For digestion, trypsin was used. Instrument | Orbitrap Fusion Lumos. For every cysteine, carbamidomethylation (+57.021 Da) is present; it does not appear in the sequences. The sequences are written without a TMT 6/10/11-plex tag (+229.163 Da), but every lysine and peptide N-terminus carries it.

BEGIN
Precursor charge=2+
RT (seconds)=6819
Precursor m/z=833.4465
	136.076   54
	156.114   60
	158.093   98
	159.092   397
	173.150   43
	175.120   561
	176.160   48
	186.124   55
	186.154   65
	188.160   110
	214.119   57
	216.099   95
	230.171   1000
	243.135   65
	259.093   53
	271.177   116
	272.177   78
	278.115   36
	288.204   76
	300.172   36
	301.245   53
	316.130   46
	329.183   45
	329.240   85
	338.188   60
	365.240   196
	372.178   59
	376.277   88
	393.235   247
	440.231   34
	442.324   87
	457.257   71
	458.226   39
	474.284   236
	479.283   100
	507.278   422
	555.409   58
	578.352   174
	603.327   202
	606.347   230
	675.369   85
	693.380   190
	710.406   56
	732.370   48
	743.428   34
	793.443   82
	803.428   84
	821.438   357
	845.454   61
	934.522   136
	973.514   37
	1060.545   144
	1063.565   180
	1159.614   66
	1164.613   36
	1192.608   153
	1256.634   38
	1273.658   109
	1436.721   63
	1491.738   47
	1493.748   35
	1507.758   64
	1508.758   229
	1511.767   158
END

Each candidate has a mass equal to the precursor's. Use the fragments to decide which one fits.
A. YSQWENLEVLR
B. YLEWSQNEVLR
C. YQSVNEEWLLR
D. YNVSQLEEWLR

Select D (YNVSQLEEWLR).

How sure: near certain, 99%
Peak assignments: 136.076 [immonium Y]; 158.093 [y1-NH3]; 159.092 [immonium W]; 175.120 [y1]; 186.124 [internal NV-CO]; 214.119 [internal NV]; 216.099 [internal SQ]; 230.171 [intact tag]; 243.135 [internal LE]; 259.093 [internal EE]; 271.177 [y2-NH3]; 272.177 [internal WL-CO]; 288.204 [y2]; 300.172 [internal WL]; 316.130 [internal EW]; 329.183 [internal SQL]; 365.240 [a1]; 372.178 [internal LEE]; 393.235 [b1]; 457.257 [y3-NH3]; 458.226 [internal SQLE]; 474.284 [y3]; 479.283 [a2]; 507.278 [b2]; 578.352 [a3]; 603.327 [y4]; 606.347 [b3]; 675.369 [b4-H2O]; 693.380 [b4]; 732.370 [y5]; 793.443 [a5]; 803.428 [b5-H2O]; 821.438 [b5]; 845.454 [y6]; 934.522 [b6]; 973.514 [y7]; 1060.545 [y8]; 1063.565 [b7]; 1159.614 [y9]; 1164.613 [a8]; 1192.608 [b8]; 1256.634 [y10-NH3]; 1273.658 [y10]